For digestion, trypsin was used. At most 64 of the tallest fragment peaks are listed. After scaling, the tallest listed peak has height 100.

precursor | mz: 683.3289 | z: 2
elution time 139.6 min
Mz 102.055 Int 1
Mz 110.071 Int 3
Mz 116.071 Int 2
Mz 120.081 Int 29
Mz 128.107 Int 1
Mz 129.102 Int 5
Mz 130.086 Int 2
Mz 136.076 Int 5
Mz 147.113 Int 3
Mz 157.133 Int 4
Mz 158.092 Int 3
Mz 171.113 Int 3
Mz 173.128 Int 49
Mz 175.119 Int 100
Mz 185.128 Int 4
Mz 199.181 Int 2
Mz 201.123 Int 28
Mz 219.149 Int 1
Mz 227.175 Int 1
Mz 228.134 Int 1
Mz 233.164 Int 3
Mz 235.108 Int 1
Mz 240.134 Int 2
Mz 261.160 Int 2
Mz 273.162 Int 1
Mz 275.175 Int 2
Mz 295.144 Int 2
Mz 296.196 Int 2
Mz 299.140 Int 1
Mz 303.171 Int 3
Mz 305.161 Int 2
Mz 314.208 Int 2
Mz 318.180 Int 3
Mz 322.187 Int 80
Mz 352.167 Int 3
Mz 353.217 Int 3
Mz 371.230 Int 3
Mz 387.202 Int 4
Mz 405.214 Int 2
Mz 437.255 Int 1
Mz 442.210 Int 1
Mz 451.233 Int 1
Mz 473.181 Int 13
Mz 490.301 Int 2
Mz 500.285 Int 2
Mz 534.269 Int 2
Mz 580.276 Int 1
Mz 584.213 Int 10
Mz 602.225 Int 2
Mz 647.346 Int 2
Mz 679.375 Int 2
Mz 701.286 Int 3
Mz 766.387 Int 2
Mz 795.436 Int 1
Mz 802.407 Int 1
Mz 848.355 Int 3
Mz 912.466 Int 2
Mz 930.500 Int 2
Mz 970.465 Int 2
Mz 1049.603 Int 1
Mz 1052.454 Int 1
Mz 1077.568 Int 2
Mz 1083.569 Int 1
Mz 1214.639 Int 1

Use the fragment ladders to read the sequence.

Precursor m/z 683.3289, charge 2+, neutral mass 1364.643 Da.

y series, read from the C-terminus, beginning at water plus a proton (19.018):
y1 175.119: +156.101 = R
y2 322.187: +147.068 = F
y3 473.181: +150.994 = C(+47.98)
y4 602.225: +129.044 = E
y5 701.286: +99.061 = V
y6 848.355: +147.069 = F
y8 1052.454: +204.099 = possibly F + G
Delta mass, final y ion to intact peptide (MH+): 313.20 = a gap of unknown composition

The b ions, taken from the N-terminus, build up from a proton (1.007):
b2 201.123: +200.116 = possibly L/I + S, or T + V
b3 314.208: +113.085 = L/I
b4 371.230: +57.022 = G

Across the two ladders, b 371.230 to the complement of y 848.355: 147.07 = F

Partial sequence: (200.116 Da)LGFFVEC[+47.9847]FR. Leu and Ile weigh the same, so both are written L.

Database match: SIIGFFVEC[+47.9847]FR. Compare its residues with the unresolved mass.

200.116: SI, 200.116 by calculation
Total: 1364.643 Da calculated, 1364.643 Da from the precursor.

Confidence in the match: highly likely, 90%
What each peak is: 102.055: imm E; 120.081: imm F; 158.092: y1-NH3; 171.113: internal IG; 173.128: a2; 175.119: y1; 199.181: internal II-CO; 201.123: b2; 227.175: internal II; 295.144: internal FF; 296.196: b3-H2O; 305.161: y2-NH3; 314.208: b3; 318.180: internal IGF; 322.187: y2; 352.167: internal GFF; 353.217: b4-H2O; 371.230: b4; 451.233: internal GFFV; 473.181: y3; 500.285: b5-H2O; 584.213: y4-H2O; 602.225: y4; 647.346: b6-H2O; 701.286: y5; 848.355: y6; 1052.454: y8